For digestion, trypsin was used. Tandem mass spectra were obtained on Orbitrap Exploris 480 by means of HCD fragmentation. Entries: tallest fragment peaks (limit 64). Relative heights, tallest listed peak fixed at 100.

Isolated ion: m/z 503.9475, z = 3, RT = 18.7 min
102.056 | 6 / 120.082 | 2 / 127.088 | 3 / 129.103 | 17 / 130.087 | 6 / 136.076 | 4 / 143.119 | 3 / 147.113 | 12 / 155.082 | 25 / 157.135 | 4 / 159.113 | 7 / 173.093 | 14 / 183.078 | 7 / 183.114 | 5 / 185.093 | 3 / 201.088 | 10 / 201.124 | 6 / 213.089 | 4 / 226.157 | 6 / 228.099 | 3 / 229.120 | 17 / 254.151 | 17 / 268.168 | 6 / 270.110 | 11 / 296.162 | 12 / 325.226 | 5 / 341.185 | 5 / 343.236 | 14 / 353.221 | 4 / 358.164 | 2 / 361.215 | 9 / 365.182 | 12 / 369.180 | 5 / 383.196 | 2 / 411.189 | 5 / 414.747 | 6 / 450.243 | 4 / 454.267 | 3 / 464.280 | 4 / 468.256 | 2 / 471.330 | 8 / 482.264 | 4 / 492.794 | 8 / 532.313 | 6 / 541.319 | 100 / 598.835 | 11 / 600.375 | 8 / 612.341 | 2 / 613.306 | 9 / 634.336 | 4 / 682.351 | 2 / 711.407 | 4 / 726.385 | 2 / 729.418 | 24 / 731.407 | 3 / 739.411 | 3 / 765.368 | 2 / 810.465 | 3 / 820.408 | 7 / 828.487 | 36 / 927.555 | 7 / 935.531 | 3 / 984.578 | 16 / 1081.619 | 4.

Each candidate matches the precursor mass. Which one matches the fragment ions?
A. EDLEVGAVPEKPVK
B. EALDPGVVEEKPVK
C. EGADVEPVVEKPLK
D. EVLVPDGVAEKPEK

It's B: EALDPGVVEEKPVK. A count of matched b and y ions gives 6 for A, 16 for B, 2 for C and 3 for D.

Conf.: near certain
Peak assignments:
102.056  a1
127.088  int(PG-CO)
129.103  y1-H2O
130.087  y1-NH3
147.113  y1
155.082  int(PG)
173.093  a2
183.078  b2-H2O
185.093  int(DP-CO)
201.088  b2
201.124  int(LD-CO)
213.089  int(DP)
226.157  int(KP)
229.120  int(LD)
254.151  int(PGV)
270.110  int(DPG)
296.162  b3-H2O
325.226  y3-H2O
343.236  y3
353.221  int(PGVV)
358.164  int(VEE)
369.180  int(DPGV)
383.196  int(LDPG)
411.189  b4-H2O
414.747  y7++
454.267  int(EKPV)
464.280  y8++
471.330  y4
482.264  int(PGVVE)
492.794  y9++
532.313  y10-H2O++
541.319  y10++
598.835  y11++
600.375  y5
682.351  b7
711.407  y6-H2O
729.418  y6
828.487  y7
927.555  y8
984.578  y9
1081.619  y10